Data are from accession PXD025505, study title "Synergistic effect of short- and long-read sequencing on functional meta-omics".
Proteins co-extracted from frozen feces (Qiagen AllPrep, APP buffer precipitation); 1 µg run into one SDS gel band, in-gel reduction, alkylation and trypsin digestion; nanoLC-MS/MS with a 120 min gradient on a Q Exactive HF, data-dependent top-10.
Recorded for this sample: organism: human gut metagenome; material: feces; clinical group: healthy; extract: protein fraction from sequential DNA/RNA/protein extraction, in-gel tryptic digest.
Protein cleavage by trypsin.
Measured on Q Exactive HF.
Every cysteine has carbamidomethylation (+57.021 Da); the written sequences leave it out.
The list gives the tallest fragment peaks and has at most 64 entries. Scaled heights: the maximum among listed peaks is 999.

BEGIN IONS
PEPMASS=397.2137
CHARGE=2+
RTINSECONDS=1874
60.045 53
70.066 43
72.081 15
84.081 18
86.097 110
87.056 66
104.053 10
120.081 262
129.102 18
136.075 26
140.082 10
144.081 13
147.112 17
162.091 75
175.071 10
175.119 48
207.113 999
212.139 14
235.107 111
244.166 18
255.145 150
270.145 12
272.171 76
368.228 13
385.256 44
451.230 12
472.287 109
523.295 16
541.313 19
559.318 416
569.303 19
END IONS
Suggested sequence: SFSSLPR, confident
Modifications: none | Error: -0.2 ppm | Backbone bonds with an ion: 5 of 6 | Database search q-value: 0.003 | Precursor neutral mass: 792.413 Da | Cleavage: one end was not made by the enzyme | Residues the ladder does not order: S1-F2
Ion assignments: 60.045 -> a1 | 70.066 -> P immonium | 86.097 -> L/I immonium | 120.081 -> F immonium | 175.071 -> int(SS) | 175.119 -> y1 | 207.113 -> a2 | 235.107 -> b2 | 255.145 -> y2-NH3 | 272.171 -> y2 | 368.228 -> y3-NH3 | 385.256 -> y3 | 472.287 -> y4 | 541.313 -> y5-H2O | 559.318 -> y5